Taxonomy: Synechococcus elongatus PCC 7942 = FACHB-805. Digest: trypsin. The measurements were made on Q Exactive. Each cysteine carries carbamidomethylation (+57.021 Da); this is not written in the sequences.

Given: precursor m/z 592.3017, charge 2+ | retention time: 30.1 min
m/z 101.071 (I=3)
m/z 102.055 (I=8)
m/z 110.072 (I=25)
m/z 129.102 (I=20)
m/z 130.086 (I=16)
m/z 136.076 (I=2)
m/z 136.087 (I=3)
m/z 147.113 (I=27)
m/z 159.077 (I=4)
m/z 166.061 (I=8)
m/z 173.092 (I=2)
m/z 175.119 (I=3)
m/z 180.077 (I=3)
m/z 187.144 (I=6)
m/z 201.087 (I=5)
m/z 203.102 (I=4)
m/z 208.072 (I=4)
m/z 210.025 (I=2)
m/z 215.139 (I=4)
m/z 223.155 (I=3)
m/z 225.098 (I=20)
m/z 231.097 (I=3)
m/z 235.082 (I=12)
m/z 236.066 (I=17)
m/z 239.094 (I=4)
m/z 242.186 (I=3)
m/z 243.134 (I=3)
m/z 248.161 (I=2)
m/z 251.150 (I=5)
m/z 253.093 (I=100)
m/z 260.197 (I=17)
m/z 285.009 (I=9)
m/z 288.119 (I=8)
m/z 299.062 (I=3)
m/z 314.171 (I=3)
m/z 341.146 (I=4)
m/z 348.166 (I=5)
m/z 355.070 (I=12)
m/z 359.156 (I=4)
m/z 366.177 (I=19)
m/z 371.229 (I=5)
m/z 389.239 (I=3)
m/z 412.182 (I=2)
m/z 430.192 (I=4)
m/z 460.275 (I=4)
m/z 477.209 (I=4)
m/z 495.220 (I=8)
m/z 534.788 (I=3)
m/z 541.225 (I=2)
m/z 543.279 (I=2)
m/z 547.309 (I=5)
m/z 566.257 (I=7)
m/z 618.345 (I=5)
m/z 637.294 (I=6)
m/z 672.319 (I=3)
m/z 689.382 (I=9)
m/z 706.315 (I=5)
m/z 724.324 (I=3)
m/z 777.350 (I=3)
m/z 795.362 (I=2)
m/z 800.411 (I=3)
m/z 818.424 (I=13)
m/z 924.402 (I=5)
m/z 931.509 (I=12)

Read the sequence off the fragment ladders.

Precursor at m/z 592.3017 and 2+, hence neutral mass 1182.589 Da.

y series read C-terminus first; origin at water plus a proton (19.018):
y1 147.113: +128.095 = K
y2 260.197: +113.084 = L/I
y3 389.239: +129.042 = E
y4 460.275: +71.036 = A
y5 547.309: +87.034 = S
y6 618.345: +71.036 = A
y7 689.382: +71.037 = A
y8 818.424: +129.042 = E
y9 931.509: +113.085 = L/I
Difference between MH+ and the last y ion: 252.09 = a gap that could be D + H

b ladder, starting at 1.007 for a proton, read from the N-terminus:
b2 253.093: +252.086 = a gap that could be D + H
b3 366.177: +113.084 = L/I
b4 495.220: +129.043 = E
b5 566.257: +71.037 = A
b6 637.294: +71.037 = A
b7 724.324: +87.030 = S
b8 795.362: +71.038 = A
b9 924.402: +129.040 = E
From: last b ion; to: whole peptide (MH+ - H2O); difference: 241.18 = a gap that could be K + L/I

Partial sequence: <gap 252.086>LEAASAELK. Each L may be isoleucine.

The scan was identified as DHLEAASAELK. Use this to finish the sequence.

252.086 Da is DH, whose residues add up to 252.086.
Peptide mass: 1182.588 Da (calculated).

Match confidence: 99%
Explained peaks: 102.055 = immonium E; 110.072 = immonium H; 129.102 = y1-H2O; 130.086 = y1-NH3; 147.113 = y1; 159.077 = int. AS; 173.092 = int. EA-CO; 201.087 = int. EA; 215.139 = int. LE-CO; 223.155 = int. HL-CO; 225.098 = a2; 235.082 = b2-H2O; 242.186 = y2-H2O; 243.134 = int. LE; 251.150 = int. HL; 253.093 = b2; 260.197 = y2; 288.119 = int. SAE; 314.171 = int. LEA; 348.166 = b3-H2O; 359.156 = int. EAAS; 366.177 = b3; 371.229 = y3-H2O; 389.239 = y3; 460.275 = y4; 477.209 = b4-H2O; 495.220 = b4; 534.788 = y10^2+; 547.309 = y5; 566.257 = b5; 618.345 = y6; 637.294 = b6; 689.382 = y7; 706.315 = b7-H2O; 724.324 = b7; 777.350 = b8-H2O; 795.362 = b8; 800.411 = y8-H2O; 818.424 = y8; 924.402 = b9; 931.509 = y9